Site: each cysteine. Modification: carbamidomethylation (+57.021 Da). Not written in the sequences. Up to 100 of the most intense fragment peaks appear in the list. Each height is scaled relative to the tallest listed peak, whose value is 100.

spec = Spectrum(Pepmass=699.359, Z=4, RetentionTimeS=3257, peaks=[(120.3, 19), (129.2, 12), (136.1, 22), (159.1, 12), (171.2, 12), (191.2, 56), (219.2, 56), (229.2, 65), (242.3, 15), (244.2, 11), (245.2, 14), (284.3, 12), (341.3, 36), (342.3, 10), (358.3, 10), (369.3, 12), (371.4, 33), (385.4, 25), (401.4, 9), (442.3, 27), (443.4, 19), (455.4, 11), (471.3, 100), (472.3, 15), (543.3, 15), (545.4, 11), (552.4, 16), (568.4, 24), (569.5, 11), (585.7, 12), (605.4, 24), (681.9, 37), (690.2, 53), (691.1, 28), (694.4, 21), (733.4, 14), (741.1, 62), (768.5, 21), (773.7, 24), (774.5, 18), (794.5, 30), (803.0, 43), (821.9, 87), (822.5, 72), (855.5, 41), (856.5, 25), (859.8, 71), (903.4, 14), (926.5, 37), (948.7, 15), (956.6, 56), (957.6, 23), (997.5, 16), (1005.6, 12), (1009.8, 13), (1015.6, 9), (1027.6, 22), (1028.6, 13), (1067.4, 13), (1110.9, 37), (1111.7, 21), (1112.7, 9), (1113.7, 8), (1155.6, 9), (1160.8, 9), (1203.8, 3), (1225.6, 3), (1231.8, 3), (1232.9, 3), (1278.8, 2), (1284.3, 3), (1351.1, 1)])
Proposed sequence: AFLGSVSDYCAHHANCPILIVKPPK
Match confidence: confident, 99%
Calculated monoisotopic mass: 2793.4095 Da; Share of listed intensity explained: 38%; Cleavages seen: 11 of 24; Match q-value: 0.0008; Residues whose order the peaks leave open: A1-F2, S5-V6, Y9-A14, N15-I18, V21-K22, P24-K25
Annotated peaks:
- imm F, 120.3
- y1-H2O, 129.2
- imm Y, 136.1
- y3 2+, 171.2
- a2, 191.2
- b2, 219.2
- y2, 244.2
- y3, 341.3
- b4-H2O, 371.4
- y5, 568.4
- y5 isotope, 569.5
- y19 3+, 741.1
- y7, 794.5
- y21 3+, 803.0
- y22 3+, 821.9
- y23 3+, 859.8
- y17 2+, 1009.8
- y18 2+, 1067.4
- y19 2+, 1110.9
- y21 2+, 1203.8
- y11, 1278.8

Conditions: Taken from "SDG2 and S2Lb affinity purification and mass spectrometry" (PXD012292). Species of origin: Arabidopsis thaliana. Sample conditions: material: seedlings; time: 10 days old. Proteolysis was carried out with trypsin. Instrument: Orbitrap Fusion. Fragments were measured at unit resolution, so match them within 0.5 m/z.